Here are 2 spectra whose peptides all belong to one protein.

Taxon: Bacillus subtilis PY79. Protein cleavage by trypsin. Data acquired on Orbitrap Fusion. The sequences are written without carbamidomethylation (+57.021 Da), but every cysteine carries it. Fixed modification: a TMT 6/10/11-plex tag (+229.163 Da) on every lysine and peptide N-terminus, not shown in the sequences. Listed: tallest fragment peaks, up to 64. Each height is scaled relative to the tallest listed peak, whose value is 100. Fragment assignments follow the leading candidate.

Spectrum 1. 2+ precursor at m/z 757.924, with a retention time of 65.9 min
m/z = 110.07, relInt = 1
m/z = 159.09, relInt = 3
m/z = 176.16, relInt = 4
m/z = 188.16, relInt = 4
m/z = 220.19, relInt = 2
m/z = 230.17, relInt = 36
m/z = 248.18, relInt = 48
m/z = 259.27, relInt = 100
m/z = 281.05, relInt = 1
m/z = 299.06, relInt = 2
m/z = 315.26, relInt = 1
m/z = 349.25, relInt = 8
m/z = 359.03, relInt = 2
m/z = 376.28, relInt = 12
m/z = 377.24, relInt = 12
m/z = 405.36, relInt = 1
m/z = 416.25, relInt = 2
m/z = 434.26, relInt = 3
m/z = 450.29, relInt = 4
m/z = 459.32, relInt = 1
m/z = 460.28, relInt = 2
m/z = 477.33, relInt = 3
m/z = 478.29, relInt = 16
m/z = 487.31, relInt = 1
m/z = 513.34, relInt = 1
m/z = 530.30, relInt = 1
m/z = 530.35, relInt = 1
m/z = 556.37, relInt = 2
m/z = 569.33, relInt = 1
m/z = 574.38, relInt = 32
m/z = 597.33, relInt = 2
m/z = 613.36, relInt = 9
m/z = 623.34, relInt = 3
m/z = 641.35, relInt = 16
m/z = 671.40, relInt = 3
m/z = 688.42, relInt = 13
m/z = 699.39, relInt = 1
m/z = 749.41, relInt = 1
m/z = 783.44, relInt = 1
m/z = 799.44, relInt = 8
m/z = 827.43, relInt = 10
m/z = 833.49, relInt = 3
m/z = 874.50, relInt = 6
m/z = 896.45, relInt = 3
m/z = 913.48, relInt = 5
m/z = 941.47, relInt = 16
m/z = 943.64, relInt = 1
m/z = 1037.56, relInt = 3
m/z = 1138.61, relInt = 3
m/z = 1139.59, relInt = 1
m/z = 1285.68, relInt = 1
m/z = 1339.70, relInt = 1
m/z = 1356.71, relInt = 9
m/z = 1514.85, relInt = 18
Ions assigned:
376.28 y1
477.33 y2
574.38 y3
688.42 y4
874.50 y5
1037.56 y6
1138.61 y7
377.24 b1
478.29 b2
641.35 b3
827.43 b4
941.47 b5
459.32 y2-H2O
556.37 y3-H2O
671.40 y4-NH3
460.28 b2-H2O
623.34 b3-H2O
349.25 a1
450.29 a2
613.36 a3
799.44 a4
913.48 a5
749.41 parent-NH3++
1514.85 parent
159.09 imm W
230.17 cleaved tag
Likeliest peptide: FTYWNPTK
Assignment confidence: confident

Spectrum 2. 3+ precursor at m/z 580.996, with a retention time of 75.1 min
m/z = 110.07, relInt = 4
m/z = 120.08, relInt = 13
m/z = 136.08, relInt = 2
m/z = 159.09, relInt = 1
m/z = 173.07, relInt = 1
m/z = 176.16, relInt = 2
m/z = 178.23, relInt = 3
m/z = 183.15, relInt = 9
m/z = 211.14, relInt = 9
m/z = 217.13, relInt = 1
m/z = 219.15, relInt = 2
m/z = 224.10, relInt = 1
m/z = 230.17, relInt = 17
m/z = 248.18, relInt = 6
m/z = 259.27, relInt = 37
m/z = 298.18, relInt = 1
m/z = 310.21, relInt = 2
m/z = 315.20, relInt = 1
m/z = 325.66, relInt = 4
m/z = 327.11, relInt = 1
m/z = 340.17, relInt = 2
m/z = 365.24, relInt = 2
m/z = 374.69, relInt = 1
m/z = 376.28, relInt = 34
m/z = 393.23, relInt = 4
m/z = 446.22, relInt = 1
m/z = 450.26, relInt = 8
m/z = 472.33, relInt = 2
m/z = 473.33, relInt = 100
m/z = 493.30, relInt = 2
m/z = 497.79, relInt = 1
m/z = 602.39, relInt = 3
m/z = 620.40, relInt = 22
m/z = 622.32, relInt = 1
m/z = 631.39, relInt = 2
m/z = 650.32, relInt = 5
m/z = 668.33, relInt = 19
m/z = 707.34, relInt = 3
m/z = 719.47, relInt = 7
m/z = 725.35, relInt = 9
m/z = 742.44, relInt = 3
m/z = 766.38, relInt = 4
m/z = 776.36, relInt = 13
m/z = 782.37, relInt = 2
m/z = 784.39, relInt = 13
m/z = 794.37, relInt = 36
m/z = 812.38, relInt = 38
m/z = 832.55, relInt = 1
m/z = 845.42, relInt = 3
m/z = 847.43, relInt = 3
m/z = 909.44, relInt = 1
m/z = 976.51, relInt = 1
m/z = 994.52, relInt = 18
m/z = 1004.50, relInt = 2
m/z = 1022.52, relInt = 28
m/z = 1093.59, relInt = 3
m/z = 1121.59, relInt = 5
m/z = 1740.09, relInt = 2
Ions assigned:
376.28 y1
473.33 y2
620.40 y3
719.47 y4
832.55 y5
393.23 b1
450.26 b2
668.33 b3
725.35 b4
812.38 b5
909.44 b6
1022.52 b7
1121.59 b8
602.39 y3-H2O
650.32 b3-H2O
707.34 b4-H2O
794.37 b5-H2O
1004.50 b7-H2O
365.24 a1
784.39 a5
994.52 a7
1093.59 a8
183.15 PL-CO internal
211.14 PL internal
298.18 SPL internal
310.21 PLV internal
120.08 imm F
136.08 imm Y
159.09 imm W
230.17 cleaved tag
Likeliest peptide: YGW(diox)GSPLVFPK
Assignment confidence: fairly confident

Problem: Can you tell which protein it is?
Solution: Probable NADH-dependent butanol dehydrogenase 1 (yugJ, O05239).

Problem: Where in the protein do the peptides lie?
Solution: FTYWNPTK (4-11), YGWGSPLVFPK (161-171).

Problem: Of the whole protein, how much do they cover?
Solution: 19 out of 387 residues (5%).